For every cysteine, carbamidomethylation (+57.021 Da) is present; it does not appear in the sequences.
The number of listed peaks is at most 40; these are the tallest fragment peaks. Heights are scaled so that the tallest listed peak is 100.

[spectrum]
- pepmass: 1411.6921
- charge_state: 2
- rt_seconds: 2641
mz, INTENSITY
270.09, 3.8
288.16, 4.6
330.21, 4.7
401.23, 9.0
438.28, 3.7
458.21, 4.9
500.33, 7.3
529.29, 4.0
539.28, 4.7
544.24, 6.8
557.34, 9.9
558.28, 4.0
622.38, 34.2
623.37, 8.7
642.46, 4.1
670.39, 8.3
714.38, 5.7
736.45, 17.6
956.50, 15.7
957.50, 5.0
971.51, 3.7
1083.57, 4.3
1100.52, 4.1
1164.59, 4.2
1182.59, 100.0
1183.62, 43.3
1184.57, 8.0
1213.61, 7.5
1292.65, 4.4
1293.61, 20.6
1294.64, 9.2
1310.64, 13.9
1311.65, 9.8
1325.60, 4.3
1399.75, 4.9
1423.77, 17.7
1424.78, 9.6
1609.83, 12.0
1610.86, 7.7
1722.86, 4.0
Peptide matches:
#1 ASELVGISNDNLWLQPEGYNPSGSFK, probability 99%
Formula: C126H188N32O42
Theoretical neutral mass: 2821.3559 Da
Mass error: +4.9 ppm
Share of listed intensity explained: 92%
Backbone bonds with an ion: 14 of 25
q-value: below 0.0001
Source protein: Threonine synthase (Nmar_0833, A9A5L8)
Measured neutral mass: 2821.370 Da
Order taken from the database: A1-E3, S8-N11, P16-E17, G18-Y19, P21-S22, G23-K26
Assigned peaks: 438.28 is y4+, 622.38 is y6+, 736.45 is y7+, 956.50 is y9+, 1182.59 is y11+, 1310.64 is y12+, 1423.77 is y13+, 1609.83 is y14+, 1722.86 is y15+, 288.16 is b3+, 401.23 is b4+, 500.33 is b5+, 557.34 is b6+, 670.39 is b7+, 1100.52 is b11+, 1213.61 is b12+, 1399.75 is b13+, 1164.59 is y11-H2O+, 1292.65 is y12-H2O+, 1293.61 is y12-NH3+, 270.09 is b3-H2O+, 539.28 is b6-H2O+, 1083.57 is b11-NH3+, 529.29 is a6+, 642.46 is a7+, 558.28 is b6+ iso1, 623.37 is y6+ iso1, 957.50 is y9+ iso1, 1183.62 is y11+ iso1, 1294.64 is y12-NH3+ iso1, 1311.65 is y12+ iso1, 1424.78 is y13+ iso1, 1610.86 is y14+ iso1

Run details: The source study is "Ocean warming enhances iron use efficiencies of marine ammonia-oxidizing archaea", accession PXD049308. Organism: Nitrosopumilus maritimus SCM1. Recorded for this sample: strain: SCM1; material: whole cells; medium: trace metal clean medium with 1 mM ammonia. Enzyme: trypsin. These spectra were measured on Orbitrap Fusion. Fragment m/z values are accurate only to about 0.5.